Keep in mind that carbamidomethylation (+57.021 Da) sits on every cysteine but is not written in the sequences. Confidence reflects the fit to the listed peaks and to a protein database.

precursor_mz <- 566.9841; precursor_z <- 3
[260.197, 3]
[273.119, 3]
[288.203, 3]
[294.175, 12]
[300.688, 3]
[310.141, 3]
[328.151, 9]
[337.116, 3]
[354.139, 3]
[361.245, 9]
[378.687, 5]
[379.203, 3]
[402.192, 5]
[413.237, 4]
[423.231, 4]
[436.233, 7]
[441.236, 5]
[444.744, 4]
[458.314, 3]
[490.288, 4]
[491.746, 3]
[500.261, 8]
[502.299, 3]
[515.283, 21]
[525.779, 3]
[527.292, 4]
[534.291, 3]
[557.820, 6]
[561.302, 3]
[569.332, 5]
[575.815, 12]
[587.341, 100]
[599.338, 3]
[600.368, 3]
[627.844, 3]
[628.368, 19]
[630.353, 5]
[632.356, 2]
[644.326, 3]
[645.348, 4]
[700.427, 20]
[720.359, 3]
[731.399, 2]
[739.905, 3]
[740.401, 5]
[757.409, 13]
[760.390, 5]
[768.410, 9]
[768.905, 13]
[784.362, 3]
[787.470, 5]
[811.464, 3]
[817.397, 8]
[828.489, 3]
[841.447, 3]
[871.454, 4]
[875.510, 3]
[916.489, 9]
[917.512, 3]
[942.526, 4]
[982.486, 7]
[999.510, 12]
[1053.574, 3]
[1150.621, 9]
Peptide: SAKDIIENQIPETLK
Match probability: 90%
Next best: nothing close
Modified residues: none
Theoretical neutral mass: 1697.9200 Da
Bonds covered: 9 of 14
Protein: SCP-2 sterol transfer family protein (MXAN_2963, Q1D851)
Residues: 2-16
Order not shown by the fragments: S1-I5, L14-K15
Peak annotations:
  260.197 y2
  294.175 y5++
  310.141 PET-H2O internal
  328.151 PET internal
  361.245 y3
  379.203 b7++
  436.233 b8++
  441.236 IPET internal
  490.288 y4
  491.746 b9-NH3++
  500.261 b9++
  515.283 b5
  561.302 prec-NH3+++
  569.332 y5-H2O
  587.341 y5
  600.368 a6
  628.368 b6
  700.427 y6
  757.409 b7
  768.410 b14-NH3++
  768.905 b14-NH3++ isotope
  811.464 y7-NH3
  828.489 y7
  871.454 b8
  942.526 y8
  982.486 b9-NH3
  999.510 b9

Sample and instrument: Taxonomy: Myxococcus xanthus DK 1622. Sample conditions: strain: DK1622 background; material: cells. Digestion enzyme: trypsin. MS instrument: Orbitrap Exploris 480 | fragmentation: HCD.